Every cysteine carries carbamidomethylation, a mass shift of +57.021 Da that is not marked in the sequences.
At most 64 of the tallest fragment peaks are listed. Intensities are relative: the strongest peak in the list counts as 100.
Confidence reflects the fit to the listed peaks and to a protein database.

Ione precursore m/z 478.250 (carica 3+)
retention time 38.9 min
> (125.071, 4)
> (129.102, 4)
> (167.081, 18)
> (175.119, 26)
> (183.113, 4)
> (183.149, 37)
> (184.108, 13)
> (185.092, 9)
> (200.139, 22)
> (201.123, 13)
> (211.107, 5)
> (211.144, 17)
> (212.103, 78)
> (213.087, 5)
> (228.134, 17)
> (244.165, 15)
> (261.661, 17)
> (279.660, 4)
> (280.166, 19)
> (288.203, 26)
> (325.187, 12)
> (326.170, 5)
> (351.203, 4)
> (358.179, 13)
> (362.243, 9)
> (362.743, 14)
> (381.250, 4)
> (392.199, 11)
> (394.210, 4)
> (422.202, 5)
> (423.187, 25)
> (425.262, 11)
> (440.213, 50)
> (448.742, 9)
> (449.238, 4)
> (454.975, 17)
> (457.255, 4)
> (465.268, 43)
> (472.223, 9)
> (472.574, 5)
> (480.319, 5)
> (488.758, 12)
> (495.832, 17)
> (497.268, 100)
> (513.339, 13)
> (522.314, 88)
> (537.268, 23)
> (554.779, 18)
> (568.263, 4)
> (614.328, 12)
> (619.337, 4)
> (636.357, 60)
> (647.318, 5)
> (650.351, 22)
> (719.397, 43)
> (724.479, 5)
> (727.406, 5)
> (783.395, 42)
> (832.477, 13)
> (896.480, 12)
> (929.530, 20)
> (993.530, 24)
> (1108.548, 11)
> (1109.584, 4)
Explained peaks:
| m/z | ion |
|---|---|
| 175.119 | y1 |
| 183.149 | int. PL-CO |
| 184.108 | a2 |
| 185.092 | int. DP-CO |
| 200.139 | int. NL-CO |
| 211.144 | int. PL |
| 212.103 | b2 |
| 213.087 | int. DP |
| 228.134 | int. NL |
| 261.661 | y4(2+) |
| 288.203 | y2 |
| 325.187 | b3 |
| 326.170 | int. LDP |
| 358.179 | int. PLM(ox) |
| 392.199 | y6(2+) |
| 422.202 | b4-H2O |
| 423.187 | b4-NH3 |
| 425.262 | y3 |
| 440.213 | b4 |
| 448.742 | y7(2+) |
| 465.268 | y8-CH4SO(2+) |
| 472.223 | int. PLM(ox)N |
| 472.574 | prec-NH3(3+) |
| 488.758 | y8-NH3(2+) |
| 497.268 | y8(2+) |
| 522.314 | y4 |
| 537.268 | b5 |
| 554.779 | y9(2+) |
| 619.337 | y5-NH3 |
| 636.357 | y5 |
| 650.351 | b6 |
| 719.397 | y6-CH4SO |
| 783.395 | y6 |
| 832.477 | y7-CH4SO |
| 896.480 | y7 |
| 929.530 | y8-CH4SO |
| 993.530 | y8 |
| 1108.548 | y9 |
Matches:
1) PNLDPLM(ox)NPHIR	almost certain
Mods: oxidation on M7 | Monoisotopic mass: 1431.7293 Da | Intensity explained: 81% | Backbone bonds with an ion: 10 of 11 | Protein: Zinc finger protein-like 1 (ZFPL1, O95159) | Residues: 295-306 | Taxon: Homo sapiens | Observed mass: 1431.728 Da | Stretches of unproven order: P1-N2

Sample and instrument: The sample was taken from Homo sapiens. Fragmentation: HCD.